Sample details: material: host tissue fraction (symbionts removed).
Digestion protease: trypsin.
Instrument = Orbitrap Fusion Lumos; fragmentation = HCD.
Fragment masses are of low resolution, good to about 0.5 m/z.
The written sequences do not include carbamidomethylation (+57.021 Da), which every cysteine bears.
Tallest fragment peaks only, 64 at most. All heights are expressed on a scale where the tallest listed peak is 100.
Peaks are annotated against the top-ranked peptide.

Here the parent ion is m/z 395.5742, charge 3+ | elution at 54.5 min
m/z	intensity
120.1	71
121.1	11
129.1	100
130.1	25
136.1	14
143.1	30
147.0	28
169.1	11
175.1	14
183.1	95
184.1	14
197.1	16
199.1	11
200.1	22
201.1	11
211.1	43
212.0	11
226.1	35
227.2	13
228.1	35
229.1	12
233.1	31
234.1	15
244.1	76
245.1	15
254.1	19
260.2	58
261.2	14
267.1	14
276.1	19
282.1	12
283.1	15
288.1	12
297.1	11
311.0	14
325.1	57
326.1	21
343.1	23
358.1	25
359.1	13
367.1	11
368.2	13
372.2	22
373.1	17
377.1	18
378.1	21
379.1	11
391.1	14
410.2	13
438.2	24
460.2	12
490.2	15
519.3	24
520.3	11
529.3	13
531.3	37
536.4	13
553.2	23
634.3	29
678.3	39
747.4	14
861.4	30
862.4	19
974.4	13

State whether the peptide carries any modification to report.
No.

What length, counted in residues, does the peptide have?
Its length is 10 residues.

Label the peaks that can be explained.
120.1 (F immonium), 129.1 (y1-H2O), 147.0 (y1), 183.1 (a2), 211.1 (b2), 226.1 (y2-H2O), 244.1 (y2), 260.2 (y4^2), 267.1 (b5-H2O^2), 276.1 (b5^2), 372.2 (y3), 410.2 (a4), 438.2 (b4), 519.3 (y4), 520.3 (y4 isotope), 536.4 (y9^2), 634.3 (y5), 747.4 (y6), 861.4 (y7), 862.4 (y7 isotope), 974.4 (y8)

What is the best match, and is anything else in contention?
IPLNIDFKPK (99%)

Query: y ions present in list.
y1, y2, y3, y4, y5, y6, y7, y8 and y9.

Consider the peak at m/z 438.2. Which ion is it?
The m/z 438.2 peak is b4, meaning the first 4 residues (IPLN), charge 1+.

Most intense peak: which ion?
That peak, m/z 129.1, is y1-H2O: the last residue (K), charge 1+ after loss of water.

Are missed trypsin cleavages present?
It has none.